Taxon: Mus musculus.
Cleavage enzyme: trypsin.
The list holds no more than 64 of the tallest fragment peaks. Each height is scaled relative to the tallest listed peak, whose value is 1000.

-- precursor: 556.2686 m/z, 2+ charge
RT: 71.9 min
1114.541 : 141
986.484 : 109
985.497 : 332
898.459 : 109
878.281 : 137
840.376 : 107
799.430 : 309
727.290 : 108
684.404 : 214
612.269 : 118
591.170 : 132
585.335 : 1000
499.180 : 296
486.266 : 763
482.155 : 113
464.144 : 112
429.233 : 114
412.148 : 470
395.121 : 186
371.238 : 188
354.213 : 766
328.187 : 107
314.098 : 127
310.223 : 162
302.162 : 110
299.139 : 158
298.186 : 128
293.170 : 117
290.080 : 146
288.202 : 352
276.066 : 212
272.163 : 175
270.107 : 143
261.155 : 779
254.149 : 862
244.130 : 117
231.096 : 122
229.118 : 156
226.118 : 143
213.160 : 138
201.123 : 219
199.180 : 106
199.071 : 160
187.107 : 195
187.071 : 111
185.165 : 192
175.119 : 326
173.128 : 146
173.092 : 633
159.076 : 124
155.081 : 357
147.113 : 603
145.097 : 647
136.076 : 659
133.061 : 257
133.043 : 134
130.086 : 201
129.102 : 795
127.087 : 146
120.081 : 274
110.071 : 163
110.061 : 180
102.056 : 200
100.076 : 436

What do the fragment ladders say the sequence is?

The precursor appears at m/z 556.2686 with charge 2+; its neutral mass is 1110.523 Da.

y series (read from the C-terminus; start 19.018, water plus a proton):
y1 147.113: +128.095 = K
y2 261.155: +114.042 = N
y3 412.148: +150.993 = C(+47.98)
y4 499.180: +87.032 = S
y5 612.269: +113.089 = L/I
y6 727.290: +115.021 = D
y7 840.376: +113.086 = L/I
Taking the last y ion from MH+ leaves 271.15 = unidentified residues

b series | from N-terminus | start H+ (1.007):
b2 173.092: +172.085 = a gap that fits A + T (order open)
b3 272.163: +99.071 = V

Sequence with mass gaps: <172.085>VLDLSC(triox)NK. I and L are not distinguished.

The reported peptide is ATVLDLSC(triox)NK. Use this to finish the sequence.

- AT: calculated 172.085, observed 172.085
Peptide mass: 1110.523 Da (calculated).

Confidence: 90%
Annotation: b3-18 at 254.149; y1-18 at 129.102; y2 at 261.155; a2 at 145.097; b2 at 173.092; y1 at 147.113; y3 at 412.148; b2-18 at 155.081; y4 at 499.180; y1-17 at 130.086; y3-17 at 395.121; b3 at 272.163; y5 at 612.269; y2-17 at 244.130; internal TVLD at 429.233; y4-17 at 482.155; y6 at 727.290; y7 at 840.376; internal VLD at 328.187